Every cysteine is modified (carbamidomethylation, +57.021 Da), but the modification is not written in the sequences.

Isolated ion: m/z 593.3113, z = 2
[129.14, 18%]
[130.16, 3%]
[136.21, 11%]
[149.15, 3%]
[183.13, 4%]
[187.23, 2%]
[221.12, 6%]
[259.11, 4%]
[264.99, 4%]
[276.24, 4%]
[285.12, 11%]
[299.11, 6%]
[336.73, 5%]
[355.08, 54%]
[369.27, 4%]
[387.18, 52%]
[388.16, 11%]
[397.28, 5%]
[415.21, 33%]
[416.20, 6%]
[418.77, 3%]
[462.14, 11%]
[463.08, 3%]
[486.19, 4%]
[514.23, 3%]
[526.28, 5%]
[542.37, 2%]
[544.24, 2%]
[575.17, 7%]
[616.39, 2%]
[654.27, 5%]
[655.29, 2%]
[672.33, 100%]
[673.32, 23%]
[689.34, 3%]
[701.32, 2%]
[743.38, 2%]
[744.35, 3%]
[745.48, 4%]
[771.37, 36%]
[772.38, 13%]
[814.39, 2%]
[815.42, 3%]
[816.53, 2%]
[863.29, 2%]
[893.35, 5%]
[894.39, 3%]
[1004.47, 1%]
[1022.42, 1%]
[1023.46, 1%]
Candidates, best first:
1. [Gln->pyro-Glu]-QFGVVPIGEEK, probability 0.99
Modifications: cyclisation to pyroglutamate on the N-terminus
Chemical formula: C55H84N12O17
Calculated mass: 1184.6077 Da
Precursor error: +0.3 ppm
Bonds covered: 4 of 10
Protein: Glycoprotein M6Aa isoform X1 (gpm6aa, A0AC58H5U1)
What each peak is: 276.24 y2; 462.14 y4; 672.33 y6; 336.73 y6²⁺; 771.37 y7; 415.21 b4; 514.23 b5; 129.14 y1-H2O; 654.27 y6-H2O; 299.11 b3-NH3; 397.28 b4-H2O; 893.35 b9-NH3; 1022.42 b10-NH3; 486.19 a5; 387.18 a4 or y3-H2O; 416.20 b4 13C; 463.08 y4 13C; 673.32 y6 13C; 772.38 y7 13C; 894.39 b9-NH3 13C

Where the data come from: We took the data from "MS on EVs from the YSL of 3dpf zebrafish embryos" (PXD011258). Species of origin: Danio rerio. Conditions of this sample: material: extracellular vesicles. Protease for the digest: trypsin. MS2 spectra: HCD, acquired on LTQ Orbitrap. Fragment masses are of low resolution, good to about 0.5 m/z.